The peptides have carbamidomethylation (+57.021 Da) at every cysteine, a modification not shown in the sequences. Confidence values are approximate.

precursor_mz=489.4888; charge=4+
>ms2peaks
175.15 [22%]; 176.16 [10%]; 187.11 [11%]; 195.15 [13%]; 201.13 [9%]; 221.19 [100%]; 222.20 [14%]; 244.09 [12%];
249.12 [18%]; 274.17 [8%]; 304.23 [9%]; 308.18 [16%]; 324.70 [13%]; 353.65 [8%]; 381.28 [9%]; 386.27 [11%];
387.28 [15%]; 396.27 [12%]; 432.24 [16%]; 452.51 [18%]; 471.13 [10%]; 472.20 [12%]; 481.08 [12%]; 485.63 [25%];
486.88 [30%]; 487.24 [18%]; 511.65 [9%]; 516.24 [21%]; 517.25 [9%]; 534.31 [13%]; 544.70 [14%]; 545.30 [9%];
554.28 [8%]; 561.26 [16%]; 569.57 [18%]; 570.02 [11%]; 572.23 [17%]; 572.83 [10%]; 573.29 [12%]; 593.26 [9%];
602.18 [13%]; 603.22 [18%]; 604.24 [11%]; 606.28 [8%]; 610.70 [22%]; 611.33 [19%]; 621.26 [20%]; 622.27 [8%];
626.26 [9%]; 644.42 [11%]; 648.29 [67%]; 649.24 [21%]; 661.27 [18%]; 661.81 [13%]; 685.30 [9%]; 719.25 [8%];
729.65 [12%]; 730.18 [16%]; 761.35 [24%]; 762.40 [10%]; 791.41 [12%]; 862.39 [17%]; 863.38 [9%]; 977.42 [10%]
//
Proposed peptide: TFTFHADICTLSEKER
Confidence in the match: 99%
Elemental formula: C85H131N23O28S; Calculated mass: 1953.9255 Da; Bonds covered: 11 of 15; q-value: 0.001; Taxon: Homo sapiens; Neutral mass: 1953.926 Da; Order not fixed by the main ion series: T1-F2, T3-H5, D7-I8
Explained peaks:
* 175.15 = y(1)
* 304.23 = y(2)
* 432.24 = y(3)
* 561.26 = y(4)
* 648.29 = y(5)
* 761.35 = y(6)
* 381.28 = y(6)²⁺
* 862.39 = y(7)
* 511.65 = y(8)²⁺
* 626.26 = y(10)²⁺
* 661.27 = y(11)²⁺
* 249.12 = b(2)
* 353.65 = b(6)²⁺
* 221.19 = a(2)
* 606.28 = a(5)
* 649.24 = y(5) iso1
* 863.38 = y(7) iso1

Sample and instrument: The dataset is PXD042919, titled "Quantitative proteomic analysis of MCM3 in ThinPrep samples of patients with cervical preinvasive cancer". Taxon: Homo sapiens. Conditions of this sample: material: cervical cytology cells (ThinPrep liquid-based sample); method: Orbitrap Fusion Lumos, DDA. Protein digestion was performed with trypsin. Fragment masses are of low resolution, good to about 0.5 m/z.